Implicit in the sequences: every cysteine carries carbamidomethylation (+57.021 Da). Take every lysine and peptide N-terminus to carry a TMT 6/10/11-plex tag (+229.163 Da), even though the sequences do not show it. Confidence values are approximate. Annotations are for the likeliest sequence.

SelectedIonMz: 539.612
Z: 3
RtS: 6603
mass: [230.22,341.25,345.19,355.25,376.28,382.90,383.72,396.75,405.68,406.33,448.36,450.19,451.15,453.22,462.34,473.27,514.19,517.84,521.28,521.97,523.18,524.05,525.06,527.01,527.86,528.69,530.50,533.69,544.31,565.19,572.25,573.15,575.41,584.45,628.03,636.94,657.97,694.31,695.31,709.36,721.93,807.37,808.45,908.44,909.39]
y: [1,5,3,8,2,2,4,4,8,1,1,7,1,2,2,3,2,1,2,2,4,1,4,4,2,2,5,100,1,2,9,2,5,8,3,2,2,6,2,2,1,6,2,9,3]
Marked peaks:
mz,ion
450.19,y3 +FQR
565.19,y4 +D
694.31,y5 +E
807.37,y6 +L
908.44,y7 +T
523.18,y8^2+ +H
345.19,b1 +N(deam)
473.27,b2 +Q
572.25,b3 +V
355.25,b4^2+ +H
405.68,b5^2+ +T
527.01,b7^2+ +LE
584.45,b8^2+ +D
396.75,b5-H2O^2+
575.41,b8-H2O^2+
533.69,parent-H2O^3+
451.15,y3 iso1
573.15,b3 iso1
695.31,y5 iso1
808.45,y6 iso1
909.39,y7 iso1
Candidate: N(deam)QVHTLEDFQR, probability 98%
Calculated mass: 1615.8157 Da | Protein match: 3-hydroxyacyl-CoA dehydrogenase type-2 (Hsd17b10, O70351) | Measured neutral mass: 1615.814 Da | Residues whose order the peaks leave open: F9-R11

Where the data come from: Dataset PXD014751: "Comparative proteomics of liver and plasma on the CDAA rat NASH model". organism=Rattus norvegicus. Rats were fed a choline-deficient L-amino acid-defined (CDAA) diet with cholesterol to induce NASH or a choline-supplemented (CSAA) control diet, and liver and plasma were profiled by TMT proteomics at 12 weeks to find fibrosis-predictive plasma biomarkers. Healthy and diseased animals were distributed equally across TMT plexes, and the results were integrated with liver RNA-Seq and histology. Experimental condition: strain: Han Wistar (RjHan:WI); time: 12 weeks on diet; diet: CDAA and CSAA animals mixed in one TMT plex. Enzymatic digestion was performed using trypsin. For these measurements the instrument was Orbitrap Fusion Lumos and fragmentation was done by CID. Fragment masses are of low resolution, good to about 0.5 m/z.